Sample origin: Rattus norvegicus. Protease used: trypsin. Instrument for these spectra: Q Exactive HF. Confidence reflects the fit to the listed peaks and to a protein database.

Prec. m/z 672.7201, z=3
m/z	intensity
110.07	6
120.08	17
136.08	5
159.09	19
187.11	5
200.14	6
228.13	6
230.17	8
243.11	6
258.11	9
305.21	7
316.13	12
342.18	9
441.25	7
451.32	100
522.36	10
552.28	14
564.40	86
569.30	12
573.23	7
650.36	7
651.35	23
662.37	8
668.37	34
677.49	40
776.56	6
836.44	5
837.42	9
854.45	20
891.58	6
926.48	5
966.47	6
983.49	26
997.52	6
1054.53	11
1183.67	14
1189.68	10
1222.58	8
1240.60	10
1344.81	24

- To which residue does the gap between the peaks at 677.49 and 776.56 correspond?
  That is a gap of 99.07, so it matches valine (V) (residue mass 99.07).

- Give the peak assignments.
  451.32 y_1 +K(tmtpro), 564.40 y_2 +I, 677.49 y_3 +L, 776.56 y_4 +V, 891.58 y_5 +D, 228.13 b_2 +QV, 441.25 b_4 +VN, 569.30 b_5 +Q, 668.37 b_6 +V, 854.45 b_7 +W, 983.49 b_8 +E, 1054.53 b_9 +A, 1240.60 b_11 +AD, 552.28 b_5-17, 650.36 b_6-18, 651.35 b_6-17, 836.44 b_7-18, 837.42 b_7-17, 966.47 b_8-17, 1222.58 b_11-18, 200.14 a_2, 243.11 int. NQ, 258.11 int. AAD, 316.13 int. WE, 342.18 int. VNQ, 159.09 immonium W, 305.21 intact tag

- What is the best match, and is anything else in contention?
  QVVNQVWEAADVLIK(tmtpro) (99%)

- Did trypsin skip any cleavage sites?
  None.

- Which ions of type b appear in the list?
  b2, b4, b5, b6, b7, b8, b9 and b11.